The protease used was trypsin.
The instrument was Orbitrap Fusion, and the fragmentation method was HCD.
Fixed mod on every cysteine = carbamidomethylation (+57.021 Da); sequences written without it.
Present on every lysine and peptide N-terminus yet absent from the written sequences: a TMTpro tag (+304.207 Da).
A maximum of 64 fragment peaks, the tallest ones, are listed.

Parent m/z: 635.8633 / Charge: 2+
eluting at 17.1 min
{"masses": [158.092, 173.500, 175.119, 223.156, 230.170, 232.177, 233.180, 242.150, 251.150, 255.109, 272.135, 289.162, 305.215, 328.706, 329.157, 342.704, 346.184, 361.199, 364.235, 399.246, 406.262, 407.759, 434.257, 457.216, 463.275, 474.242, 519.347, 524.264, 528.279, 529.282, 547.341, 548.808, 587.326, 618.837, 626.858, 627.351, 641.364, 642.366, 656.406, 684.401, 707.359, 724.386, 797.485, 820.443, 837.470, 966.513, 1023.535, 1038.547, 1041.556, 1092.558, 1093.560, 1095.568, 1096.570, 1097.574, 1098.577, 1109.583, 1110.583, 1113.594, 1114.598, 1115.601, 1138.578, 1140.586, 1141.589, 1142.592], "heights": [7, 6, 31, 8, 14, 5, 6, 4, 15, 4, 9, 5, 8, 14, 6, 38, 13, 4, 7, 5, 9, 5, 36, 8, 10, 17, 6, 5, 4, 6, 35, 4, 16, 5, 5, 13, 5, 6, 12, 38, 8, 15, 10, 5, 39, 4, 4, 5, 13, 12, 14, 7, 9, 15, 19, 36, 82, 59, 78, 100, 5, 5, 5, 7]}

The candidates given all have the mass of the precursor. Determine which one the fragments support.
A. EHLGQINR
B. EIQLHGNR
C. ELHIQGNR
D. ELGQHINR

Choose C, ELHIQGNR.

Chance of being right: 99%
Peak annotations: 158.092 (y1-NH3), 175.119 (y1), 272.135 (y2-NH3), 289.162 (y2), 305.215 (whole tag), 329.157 (y3-NH3), 346.184 (y3), 364.235 (int(LHI)), 399.246 (b4++), 406.262 (a1), 434.257 (b1), 457.216 (y4-NH3), 463.275 (b5++), 474.242 (y4), 519.347 (a2), 547.341 (b2), 548.808 (b7++), 587.326 (y5), 626.858 (parent-H2O++), 627.351 (parent-NH3++), 656.406 (a3), 684.401 (b3), 707.359 (y6-NH3), 724.386 (y6), 797.485 (b4), 820.443 (y7-NH3), 837.470 (y7)